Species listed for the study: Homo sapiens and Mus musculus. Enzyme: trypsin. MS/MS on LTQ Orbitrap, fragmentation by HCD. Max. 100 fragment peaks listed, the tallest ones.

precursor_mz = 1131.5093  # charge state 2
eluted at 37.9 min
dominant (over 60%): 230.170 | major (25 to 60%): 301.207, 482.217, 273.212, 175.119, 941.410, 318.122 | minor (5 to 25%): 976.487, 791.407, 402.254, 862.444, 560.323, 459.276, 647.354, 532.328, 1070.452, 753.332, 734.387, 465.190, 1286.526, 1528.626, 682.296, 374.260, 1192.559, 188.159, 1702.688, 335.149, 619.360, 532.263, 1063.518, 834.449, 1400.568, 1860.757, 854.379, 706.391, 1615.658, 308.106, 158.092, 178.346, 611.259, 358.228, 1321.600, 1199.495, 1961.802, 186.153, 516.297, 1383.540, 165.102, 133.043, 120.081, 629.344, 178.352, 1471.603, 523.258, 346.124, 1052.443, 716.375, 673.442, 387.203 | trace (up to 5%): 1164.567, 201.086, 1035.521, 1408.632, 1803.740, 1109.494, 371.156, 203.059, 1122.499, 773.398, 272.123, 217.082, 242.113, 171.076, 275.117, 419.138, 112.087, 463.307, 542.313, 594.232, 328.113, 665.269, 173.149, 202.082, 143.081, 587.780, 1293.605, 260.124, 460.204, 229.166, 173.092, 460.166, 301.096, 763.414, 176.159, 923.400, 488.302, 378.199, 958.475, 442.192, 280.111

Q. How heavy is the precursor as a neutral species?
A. 2261.004 Da, from (m/z − 1.00728) × 2.

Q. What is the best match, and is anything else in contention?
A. (+229.16)-ATGTSSGANSEESTAAEFC(+57.02)R
Estimated confidence: 0.99

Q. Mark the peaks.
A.
175.119	y1
335.149	y2
482.217	y3
611.259	y4
682.296	y5
753.332	y6
854.379	y7
941.410	y8
1070.452	y9
1199.495	y10
1286.526	y11
1400.568	y12
1471.603	y13
1528.626	y14
1615.658	y15
1702.688	y16
1803.740	y17
1860.757	y18
1961.802	y19
301.207	b1
402.254	b2
459.276	b3
560.323	b4
647.354	b5
734.387	b6
791.407	b7
862.444	b8
976.487	b9
1063.518	b10
1192.559	b11
1321.600	b12
1408.632	b13
158.092	y1-NH3
318.122	y2-NH3
465.190	y3-NH3
594.232	y4-NH3
665.269	y5-NH3
923.400	y8-H2O
1052.443	y9-H2O
1383.540	y12-NH3
542.313	b4-H2O
629.344	b5-H2O
716.375	b6-H2O
773.398	b7-H2O
958.475	b9-H2O
273.212	a1
374.260	a2
532.328	a4
619.360	a5
706.391	a6
763.414	a7
834.449	a8
1035.521	a10
1164.567	a11
1293.605	a12
1122.499	parent-H2O 2+
143.081	internal AA
173.092	internal TA
201.086	internal AE
202.082	internal NS
217.082	internal SE
242.113	internal TGT-H2O
260.124	internal TGT
272.123	internal AAE
280.111	internal FC(+57.02)-CO
308.106	internal FC(+57.02)
328.113	internal SEE-H2O
346.124	internal SEE
460.166	internal NSEE
112.087	imm(R-NH3)
120.081	imm(F)
133.043	imm(C(cam))
230.170	tag ion